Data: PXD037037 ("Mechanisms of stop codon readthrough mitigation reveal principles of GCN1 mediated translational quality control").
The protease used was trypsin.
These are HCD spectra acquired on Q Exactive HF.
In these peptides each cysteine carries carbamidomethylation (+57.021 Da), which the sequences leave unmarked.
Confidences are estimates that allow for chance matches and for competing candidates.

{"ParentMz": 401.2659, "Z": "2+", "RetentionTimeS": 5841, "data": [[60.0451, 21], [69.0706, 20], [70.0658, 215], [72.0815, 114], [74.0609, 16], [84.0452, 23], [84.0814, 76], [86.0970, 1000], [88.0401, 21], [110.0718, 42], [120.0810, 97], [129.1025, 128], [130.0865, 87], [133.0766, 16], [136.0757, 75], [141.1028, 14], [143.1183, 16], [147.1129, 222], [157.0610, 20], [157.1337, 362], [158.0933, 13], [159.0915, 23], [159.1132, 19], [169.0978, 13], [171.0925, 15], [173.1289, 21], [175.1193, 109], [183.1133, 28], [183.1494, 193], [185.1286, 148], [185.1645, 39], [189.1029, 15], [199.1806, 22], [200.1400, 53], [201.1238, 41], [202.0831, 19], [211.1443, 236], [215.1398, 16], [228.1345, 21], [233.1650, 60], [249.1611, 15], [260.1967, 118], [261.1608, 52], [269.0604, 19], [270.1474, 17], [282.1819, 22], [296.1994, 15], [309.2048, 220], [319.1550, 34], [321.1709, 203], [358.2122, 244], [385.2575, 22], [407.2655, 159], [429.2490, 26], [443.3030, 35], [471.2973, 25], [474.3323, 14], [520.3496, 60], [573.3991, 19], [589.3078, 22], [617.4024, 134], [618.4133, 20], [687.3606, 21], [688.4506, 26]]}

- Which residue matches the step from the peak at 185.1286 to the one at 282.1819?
  A residue mass of 97.0528, that of proline (P), matches the observed gap of 97.0533.

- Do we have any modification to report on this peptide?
  No, nothing to report.

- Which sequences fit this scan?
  {"IAPIFIK": "99%"}

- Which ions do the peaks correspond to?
  Imm-P (70.0658), Imm-K-NH3 (84.0814), Imm-L/I (86.0970), Imm-F (120.0810), y1-H2O (129.1025), y1-NH3 (130.0865), internal-AP-CO (141.1028), y1 (147.1129), a2 (157.1337), internal-AP (169.0978), internal-PI-CO (183.1494), b2 (185.1286), internal-PI (211.1443), internal-IF-CO (233.1650), y2 (260.1967), internal-IF (261.1608), b3 (282.1819), y5²⁺ (309.2048), internal-PIF (358.2122), y3 (407.2655), internal-APIF (429.2490), internal-PIFI (471.2973), y4 (520.3496), y5 (617.4024)

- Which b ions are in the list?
  b2 and b3.

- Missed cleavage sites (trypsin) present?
  Count: 0.